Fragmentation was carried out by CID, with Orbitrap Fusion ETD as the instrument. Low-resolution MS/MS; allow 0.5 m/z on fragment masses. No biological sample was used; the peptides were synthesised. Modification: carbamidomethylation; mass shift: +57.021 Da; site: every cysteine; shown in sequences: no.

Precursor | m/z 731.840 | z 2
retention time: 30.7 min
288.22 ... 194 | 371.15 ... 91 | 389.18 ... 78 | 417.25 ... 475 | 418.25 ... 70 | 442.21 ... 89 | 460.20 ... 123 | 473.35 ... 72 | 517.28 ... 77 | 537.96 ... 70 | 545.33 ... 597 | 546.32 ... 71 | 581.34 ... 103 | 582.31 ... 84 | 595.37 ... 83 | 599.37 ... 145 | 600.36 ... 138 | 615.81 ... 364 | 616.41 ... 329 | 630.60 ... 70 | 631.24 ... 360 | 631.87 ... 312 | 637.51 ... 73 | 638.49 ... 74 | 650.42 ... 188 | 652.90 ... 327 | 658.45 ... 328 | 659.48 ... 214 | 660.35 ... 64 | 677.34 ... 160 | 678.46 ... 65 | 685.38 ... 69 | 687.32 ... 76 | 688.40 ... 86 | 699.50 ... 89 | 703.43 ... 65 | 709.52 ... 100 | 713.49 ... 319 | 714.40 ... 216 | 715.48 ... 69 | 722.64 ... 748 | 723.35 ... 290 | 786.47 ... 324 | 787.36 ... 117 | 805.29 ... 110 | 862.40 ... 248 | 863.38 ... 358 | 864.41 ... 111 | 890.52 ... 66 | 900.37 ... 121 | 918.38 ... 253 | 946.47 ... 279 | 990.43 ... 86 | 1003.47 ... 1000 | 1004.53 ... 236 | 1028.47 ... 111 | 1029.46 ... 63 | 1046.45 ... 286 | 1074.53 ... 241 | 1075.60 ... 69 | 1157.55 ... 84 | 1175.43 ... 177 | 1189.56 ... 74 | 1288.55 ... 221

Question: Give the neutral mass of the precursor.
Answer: It comes to 1461.665 Da, via (m/z − 1.00728) × 2.

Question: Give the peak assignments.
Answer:
mz,ion
288.22,y2
417.25,y3
545.33,y4
658.45,y5
786.47,y6
946.47,y7
1003.47,y8
1074.53,y9
537.96,y9^2
1189.56,y10
595.37,y10^2
652.90,y11^2
688.40,y12^2
389.18,b4
460.20,b5
517.28,b6
677.34,b7
805.29,b8
918.38,b9
1046.45,b10
1175.43,b11
1288.55,b12
371.15,b4-H2O
442.21,b5-H2O
900.37,b9-H2O
1028.47,b10-H2O
1157.55,b11-H2O
722.64,prec-H2O^2
418.25,y3 isotope
546.32,y4 isotope
678.46,b7 isotope
787.36,y6 isotope
1004.53,y8 isotope
1075.60,y9 isotope

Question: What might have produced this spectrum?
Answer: SADDAGCQLQELR, 99%

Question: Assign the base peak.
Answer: m/z: 1003.47 | Ion: y8 | Description: the last 8 residues (GCQLQELR), charge 1+

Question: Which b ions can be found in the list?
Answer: b4, b5, b6, b7, b8, b9, b10, b11 and b12.

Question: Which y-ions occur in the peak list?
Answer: y2, y3, y4, y5, y6, y7, y8, y9, y10, y11 and y12.

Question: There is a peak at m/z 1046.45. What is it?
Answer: Ion b10 is the peak at m/z 1046.45: the first 10 residues (SADDAGCQLQ), charge 1+.